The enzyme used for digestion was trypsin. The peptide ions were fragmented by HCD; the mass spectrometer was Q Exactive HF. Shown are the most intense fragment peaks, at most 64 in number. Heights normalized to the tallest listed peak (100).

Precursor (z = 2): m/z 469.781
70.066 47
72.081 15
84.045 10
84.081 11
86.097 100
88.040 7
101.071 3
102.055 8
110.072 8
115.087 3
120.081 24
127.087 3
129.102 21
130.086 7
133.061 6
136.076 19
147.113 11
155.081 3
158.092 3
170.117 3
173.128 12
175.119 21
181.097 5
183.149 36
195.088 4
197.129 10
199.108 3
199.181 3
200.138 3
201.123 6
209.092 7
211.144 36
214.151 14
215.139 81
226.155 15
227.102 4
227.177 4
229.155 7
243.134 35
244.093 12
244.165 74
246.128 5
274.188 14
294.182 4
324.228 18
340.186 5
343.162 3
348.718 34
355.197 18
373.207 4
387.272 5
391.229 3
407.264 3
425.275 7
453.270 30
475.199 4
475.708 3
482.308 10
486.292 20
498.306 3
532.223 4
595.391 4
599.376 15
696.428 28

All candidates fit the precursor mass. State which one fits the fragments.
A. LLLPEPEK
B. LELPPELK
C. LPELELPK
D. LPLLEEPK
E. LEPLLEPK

E. Matches (b and y ions) = 3 for A, 6 for B, 7 for C, 5 for D and 10 for E.

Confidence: firm
Assigned peaks:
86.10 imm(L/I)
215.14 a2+
244.17 y2+
70.07 imm(P)
211.14 internal PL
183.15 internal PL-CO
243.13 b2+
348.72 y6++
453.27 b4+
696.43 y6+
129.10 y1-H2O+
486.29 y4+
355.20 y3-H2O+
324.23 internal PLL
599.38 y5+
226.16 y2-H2O+
84.08 imm(K-NH3)
147.11 y1+
84.05 imm(E-H2O)
102.06 imm(E)
425.28 a4+
209.09 internal EP-H2O
130.09 y1-NH3+
340.19 b3+
373.21 y3+
227.10 internal EP
227.18 internal LL
199.18 internal LL-CO
199.11 internal EP-CO